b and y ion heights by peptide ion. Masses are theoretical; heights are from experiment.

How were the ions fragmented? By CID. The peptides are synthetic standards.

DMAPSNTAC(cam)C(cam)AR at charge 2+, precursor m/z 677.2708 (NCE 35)
- 247.075: 3 [b2]
- 318.112: 3 [b3]
- 406.187: 4 [y3]
- 502.197: 2 [b5]
- 518.719: 100 [y9 2+]
- 554.237: 37 [y10 2+]
- 566.217: 4 [y4]
- 619.757: 3 [y11 2+]
- 637.254: 10 [y5]
- 717.287: 1 [b7]
- 738.302: 3 [y6]
- 852.345: 2 [y7]
- 939.377: 3 [y8]
- 948.355: 4 [b9]
- 1036.430: 29 [y9]
- 1179.423: 2 [b11]

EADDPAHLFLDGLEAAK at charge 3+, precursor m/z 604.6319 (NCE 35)
- 201.087: 1 [b2]
- 218.150: 2 [y2]
- 289.187: 5 [y3]
- 352.185: 12 [y7 2+]
- 368.648: 2 [b7 2+]
- 408.727: 25 [y8 2+]
- 418.230: 16 [y4]
- 431.141: 2 [b4]
- 482.261: 5 [y9 2+]
- 498.725: 1 [b9 2+]
- 531.314: 11 [y5]
- 538.803: 13 [y10 2+]
- 555.267: 6 [b10 2+]
- 588.335: 43 [y6]
- 642.851: 6 [y12 2+]
- 691.377: 100 [y13 2+]
- 697.833: 2 [b13 2+]
- 703.362: 97 [y7]
- 748.891: 8 [y14 2+]
- 797.873: 1 [b15 2+]
- 806.404: 20 [y15 2+]
- 816.446: 46 [y8]
- 833.391: 3 [b16 2+]
- 841.923: 1 [y16 2+]
- 963.515: 2 [y9]

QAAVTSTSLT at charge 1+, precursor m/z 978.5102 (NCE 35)
- 370.208: 1 [b4]
- 421.229: 2 [y4]
- 471.256: 4 [b5]
- 558.288: 6 [b6]
- 609.309: 14 [y6]
- 659.336: 10 [b7]
- 708.377: 8 [y7]
- 746.368: 22 [b8]
- 779.415: 9 [y8]
- 859.452: 100 [b9]

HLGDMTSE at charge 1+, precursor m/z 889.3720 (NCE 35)
- 251.150: 8 [b2]
- 308.172: 3 [b3]
- 336.140: 8 [y3]
- 423.199: 54 [b4]
- 467.181: 7 [y4]
- 554.239: 68 [b5]
- 582.208: 4 [y5]
- 639.229: 24 [y6]
- 655.287: 100 [b6]
- 742.319: 80 [b7]
- 752.313: 46 [y7]

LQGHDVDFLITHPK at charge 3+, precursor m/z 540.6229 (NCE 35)
- 242.150: 6 [b2]
- 244.166: 10 [y2]
- 298.182: 7 [y5 2+]
- 354.724: 6 [y6 2+]
- 381.224: 6 [y3]
- 383.180: 4 [b7 2+]
- 428.258: 16 [y7 2+]
- 456.714: 10 [b8 2+]
- 482.272: 42 [y4]
- 485.771: 2 [y8 2+]
- 513.256: 20 [b9 2+]
- 551.257: 2 [b5]
- 569.798: 5 [b10 2+]
- 592.819: 1 [y10 2+]
- 595.356: 70 [y5]
- 620.322: 3 [b11 2+]
- 650.326: 2 [b6]
- 661.349: 3 [y11 2+]
- 688.852: 18 [b12 2+]
- 689.859: 100 [y12 2+]
- 708.440: 16 [y6]
- 753.889: 8 [y13 2+]
- 765.353: 13 [b7]
- 855.509: 4 [y7]
- 912.421: 25 [b8]
- 970.536: 2 [y8]
- 1025.505: 15 [b9]